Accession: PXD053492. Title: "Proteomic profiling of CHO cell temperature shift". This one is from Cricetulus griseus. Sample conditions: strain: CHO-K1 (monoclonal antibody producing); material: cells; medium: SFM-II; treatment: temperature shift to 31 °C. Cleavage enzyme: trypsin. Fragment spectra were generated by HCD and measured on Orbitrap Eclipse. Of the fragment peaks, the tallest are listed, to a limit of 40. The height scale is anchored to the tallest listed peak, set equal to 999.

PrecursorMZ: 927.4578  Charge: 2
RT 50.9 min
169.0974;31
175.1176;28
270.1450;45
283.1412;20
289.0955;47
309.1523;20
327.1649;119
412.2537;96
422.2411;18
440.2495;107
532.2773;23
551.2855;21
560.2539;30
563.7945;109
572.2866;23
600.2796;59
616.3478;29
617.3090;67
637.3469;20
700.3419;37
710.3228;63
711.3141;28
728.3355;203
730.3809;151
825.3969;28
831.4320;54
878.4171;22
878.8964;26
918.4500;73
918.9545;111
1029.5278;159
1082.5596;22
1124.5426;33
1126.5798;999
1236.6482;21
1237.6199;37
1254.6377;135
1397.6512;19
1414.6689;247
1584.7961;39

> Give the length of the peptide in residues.
18 residues long.

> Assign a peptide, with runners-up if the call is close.
PATGIC[Carbamidomethyl]QPPTTPTGQATR (0.99)

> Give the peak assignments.
b2 at 169.0974, y1 at 175.1176, b3 at 270.1450, int. C[Carbamidomethyl]Q at 289.0955, b4-18 at 309.1523, b4 at 327.1649, a5 at 412.2537, b5-18 at 422.2411, b5 at 440.2495, y5 at 532.2773, y11(2+) at 563.7945, a6 at 572.2866, b6 at 600.2796, a7 at 700.3419, b7-18 at 710.3228, b7-17 at 711.3141, b7 at 728.3355, y7 at 730.3809, b8 at 825.3969, y8 at 831.4320, precursor-18(2+) at 918.4500, precursor-17(2+) at 918.9545, y10 at 1029.5278, b11 at 1124.5426, y11 at 1126.5798, y12-17 at 1237.6199, y12 at 1254.6377, y13-17 at 1397.6512, y13 at 1414.6689

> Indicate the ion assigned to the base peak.
m/z 1126.5798, ion y11, the last 11 residues (PPTTPTGQATR), charge 1+.